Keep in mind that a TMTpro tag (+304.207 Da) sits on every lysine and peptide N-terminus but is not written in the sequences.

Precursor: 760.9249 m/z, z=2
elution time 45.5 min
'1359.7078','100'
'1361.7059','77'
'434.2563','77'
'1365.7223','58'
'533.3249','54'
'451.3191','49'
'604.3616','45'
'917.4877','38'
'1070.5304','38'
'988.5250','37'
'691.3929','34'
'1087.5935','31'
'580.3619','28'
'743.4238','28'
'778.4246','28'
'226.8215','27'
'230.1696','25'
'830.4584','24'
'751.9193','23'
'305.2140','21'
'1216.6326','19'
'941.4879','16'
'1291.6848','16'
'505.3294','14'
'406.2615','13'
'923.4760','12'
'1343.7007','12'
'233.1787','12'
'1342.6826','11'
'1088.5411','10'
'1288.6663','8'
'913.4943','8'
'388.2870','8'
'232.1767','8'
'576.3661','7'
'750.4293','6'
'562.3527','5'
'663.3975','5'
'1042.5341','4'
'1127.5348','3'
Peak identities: 451.3191 = y1 +K, 580.3619 = y2 +E, 743.4238 = y3 +Y, 830.4584 = y4 +S, 917.4877 = y5 +S, 988.5250 = y6 +A, 1087.5935 = y7 +V, 434.2563 = b1 +E, 533.3249 = b2 +V, 604.3616 = b3 +A, 691.3929 = b4 +S, 778.4246 = b5 +S, 941.4879 = b6 +Y, 1070.5304 = b7 +E, 562.3527 = y2-H2O, 923.4760 = b6-H2O, 406.2615 = a1, 505.3294 = a2, 576.3661 = a3, 663.3975 = a4, 750.4293 = a5, 913.4943 = a6, 1042.5341 = a7, 751.9193 = p-H2O++, 305.2140 = tag ion
Likeliest peptide: EVASSYEK
Estimated confidence: almost certain
Modifications: only the fixed ones
Calculated monoisotopic mass: 1519.8379 Da
Precursor error: -1.8 ppm
Intensity explained: 62%
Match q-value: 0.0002
Precursor neutral mass: 1519.835 Da

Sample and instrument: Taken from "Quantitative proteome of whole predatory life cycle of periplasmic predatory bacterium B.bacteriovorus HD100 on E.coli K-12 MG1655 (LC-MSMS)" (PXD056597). The sample comes from Bdellovibrio bacteriovorus HD100. Sample conditions: strain: HD100 and K-12 MG1655; material: cell pellet; genotype: wild type; medium: Ca/HEPES buffer. Protein cleavage by trypsin. The instrument in this experiment was Orbitrap Fusion Lumos.